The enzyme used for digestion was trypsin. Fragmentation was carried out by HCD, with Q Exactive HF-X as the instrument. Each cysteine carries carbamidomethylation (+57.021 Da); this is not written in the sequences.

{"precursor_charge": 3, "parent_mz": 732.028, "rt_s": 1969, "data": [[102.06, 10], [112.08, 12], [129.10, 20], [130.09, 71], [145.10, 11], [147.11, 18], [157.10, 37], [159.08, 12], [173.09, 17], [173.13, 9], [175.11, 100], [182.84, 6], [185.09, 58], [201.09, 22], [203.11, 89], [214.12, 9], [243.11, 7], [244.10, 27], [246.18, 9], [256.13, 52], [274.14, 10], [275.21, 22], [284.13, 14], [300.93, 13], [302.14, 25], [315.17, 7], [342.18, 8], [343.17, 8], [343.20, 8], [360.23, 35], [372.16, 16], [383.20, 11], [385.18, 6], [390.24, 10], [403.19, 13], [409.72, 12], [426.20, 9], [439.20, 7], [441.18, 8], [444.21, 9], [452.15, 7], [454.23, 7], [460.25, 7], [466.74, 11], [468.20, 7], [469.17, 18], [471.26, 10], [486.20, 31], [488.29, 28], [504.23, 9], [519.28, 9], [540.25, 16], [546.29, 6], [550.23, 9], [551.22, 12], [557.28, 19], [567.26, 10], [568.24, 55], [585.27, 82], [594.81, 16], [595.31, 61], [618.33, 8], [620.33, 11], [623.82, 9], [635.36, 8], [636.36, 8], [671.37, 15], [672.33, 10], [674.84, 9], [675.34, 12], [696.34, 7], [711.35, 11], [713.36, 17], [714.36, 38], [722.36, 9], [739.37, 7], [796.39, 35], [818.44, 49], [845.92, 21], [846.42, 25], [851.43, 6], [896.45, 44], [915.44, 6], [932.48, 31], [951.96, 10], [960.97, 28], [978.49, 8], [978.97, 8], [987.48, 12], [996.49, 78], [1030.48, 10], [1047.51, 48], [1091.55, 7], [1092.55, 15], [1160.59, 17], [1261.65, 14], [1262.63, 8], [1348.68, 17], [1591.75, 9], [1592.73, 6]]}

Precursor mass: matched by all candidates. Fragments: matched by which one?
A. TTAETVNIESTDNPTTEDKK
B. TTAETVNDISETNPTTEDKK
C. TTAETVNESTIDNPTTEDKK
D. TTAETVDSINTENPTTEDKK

C; TTAETVNESTIDNPTTEDKK. Matches among the b and y ions: 21 for A, 20 for B, 25 for C and 19 for D.

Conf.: 0.99
Labelled peaks:
a2: 175.11
b2: 203.11
y18²⁺: 996.49
y1-NH3: 130.09
b2-H2O: 185.09
b3-H2O: 256.13
y7: 818.44
y9: 1047.51
y16²⁺: 896.45
y14²⁺: 796.39
y8: 932.48
y17²⁺: 960.97
internal-NE: 244.10
y15²⁺ 13C: 846.42
internal-TAE: 302.14
y2: 275.21
internal-AE: 201.09
y15²⁺: 845.92
y1-H2O: 129.10
y1: 147.11
y12: 1348.68
y10: 1160.59
internal-TA: 173.09
internal-TAE-H2O: 284.13
y11: 1261.65
b4: 403.19
y7²⁺: 409.72
y12²⁺ 13C: 675.34
y18-H2O²⁺: 987.48
y5: 620.33
internal-TA-CO: 145.10
y8²⁺: 466.74
b3: 274.14
y17-H2O²⁺: 951.96
y3: 390.24
imm E: 102.06
y9-NH3: 1030.48
y14: 1591.75
y12²⁺: 674.84
internal-ETVN: 444.21
b5: 504.23
internal-VN: 214.12
y4: 519.28
internal-VNE: 343.17
internal-TVN: 315.17
y13²⁺: 739.37
y8-NH3: 915.44
b4-H2O: 385.18